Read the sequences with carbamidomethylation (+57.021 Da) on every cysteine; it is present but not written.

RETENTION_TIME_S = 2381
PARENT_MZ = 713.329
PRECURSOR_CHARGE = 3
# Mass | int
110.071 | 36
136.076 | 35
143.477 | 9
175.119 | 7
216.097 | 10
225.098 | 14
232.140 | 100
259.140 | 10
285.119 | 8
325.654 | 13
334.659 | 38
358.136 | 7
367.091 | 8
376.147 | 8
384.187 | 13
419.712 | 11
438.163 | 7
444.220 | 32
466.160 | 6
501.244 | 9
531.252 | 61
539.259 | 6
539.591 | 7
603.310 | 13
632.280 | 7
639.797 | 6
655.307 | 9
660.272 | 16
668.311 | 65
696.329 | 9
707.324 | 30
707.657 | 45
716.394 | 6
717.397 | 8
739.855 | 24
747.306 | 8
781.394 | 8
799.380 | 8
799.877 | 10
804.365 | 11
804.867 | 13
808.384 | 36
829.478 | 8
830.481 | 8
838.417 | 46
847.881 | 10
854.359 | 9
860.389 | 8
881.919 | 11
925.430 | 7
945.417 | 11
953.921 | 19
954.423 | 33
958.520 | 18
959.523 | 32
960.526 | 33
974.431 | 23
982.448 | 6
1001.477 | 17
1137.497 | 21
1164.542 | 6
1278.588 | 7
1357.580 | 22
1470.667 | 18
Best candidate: SSNSFHSLNYYGIHSPDGR (prob. 99%)
Mods: none
Chemical formula: C93H132N28O31
Explained intensity: 79%
Protein match: Condensin complex subunit dpy-26 (dpy-26, G5EGE9)
Organism: Caenorhabditis elegans
Precursor neutral mass: 2136.965 Da
Cleavage: one end was not made by the enzyme
Order not shown by the fragments: P16-D17
Explained peaks:
110.071,imm(H)
136.076,imm(Y)
175.119,y1
225.098,internal HS
232.140,y2
325.654,y6-H2O++
334.659,y6++
358.136,b4-H2O
376.147,b4
419.712,y8++
444.220,y4
501.244,y9++
531.252,y5
632.280,a6
639.797,y11++
655.307,y17+++
660.272,b6
668.311,y6
707.324,parent-H2O+++
707.657,parent-NH3+++
739.855,y13++
747.306,b7
781.394,y7
799.380,y14-H2O++
799.877,y14-NH3++
804.365,b14++
804.867,b14++ 13C
808.384,y14++
838.417,y8
847.881,b15++
860.389,b8
881.919,y15++
925.430,y16++
953.921,b17++
954.423,b17++ 13C
974.431,b9
1001.477,y9
1137.497,b10
1164.542,y10
1278.588,y11
1357.580,b12
1470.667,b13

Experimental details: The analysed material came from Caenorhabditis elegans. Proteolysis: trypsin. Instrument used: Orbitrap Ascend.